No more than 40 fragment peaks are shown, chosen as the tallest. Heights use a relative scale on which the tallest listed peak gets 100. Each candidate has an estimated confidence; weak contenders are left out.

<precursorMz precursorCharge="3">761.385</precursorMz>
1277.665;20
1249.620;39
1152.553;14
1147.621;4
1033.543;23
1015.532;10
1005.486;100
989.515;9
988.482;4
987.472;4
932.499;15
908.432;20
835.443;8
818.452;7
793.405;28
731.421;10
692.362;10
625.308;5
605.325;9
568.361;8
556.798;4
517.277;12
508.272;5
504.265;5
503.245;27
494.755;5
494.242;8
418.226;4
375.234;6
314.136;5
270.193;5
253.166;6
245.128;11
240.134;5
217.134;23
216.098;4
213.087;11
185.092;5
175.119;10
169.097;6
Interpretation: IRINAYSNTPFPDTSTELSR
Est. probability: 99%
Calculated mass: 2281.1339 Da
Explained intensity: 79%
Bond coverage: 14 of 19
Residues the ladder does not order: I1-R2, I3-A5, T16-E17, L18-S19
Ions assigned: 175.119 is y1; 375.234 is y3; 605.325 is y5; 692.362 is y6; 793.405 is y7; 908.432 is y8; 1005.486 is y9; 503.245 is y9^2; 1152.553 is y10; 625.308 is y11^2; 270.193 is b2; 568.361 is b5; 731.421 is b6; 818.452 is b7; 932.499 is b8; 1033.543 is b9; 517.277 is b9^2; 1277.665 is b11; 245.128 is y2-NH3; 987.472 is y9-H2O; 494.242 is y9-H2O^2; 253.166 is b2-NH3; 1015.532 is b9-H2O; 508.272 is b9-H2O^2; 556.798 is b10-H2O^2; 185.092 is int. PD-CO; 213.087 is int. PD; 216.098 is int. NT; 314.136 is int. PDT; 988.482 is y9-H2O isotope

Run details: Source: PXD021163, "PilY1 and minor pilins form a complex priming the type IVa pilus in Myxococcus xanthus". Species of origin: Myxococcus xanthus DK 1622. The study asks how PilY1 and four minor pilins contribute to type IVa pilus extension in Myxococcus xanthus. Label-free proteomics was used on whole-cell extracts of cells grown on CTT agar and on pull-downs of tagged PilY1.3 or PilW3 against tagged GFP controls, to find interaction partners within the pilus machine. Recorded for this sample: strain: DK1622 derivative. Proteins were digested with trypsin. The spectra were recorded on Q Exactive.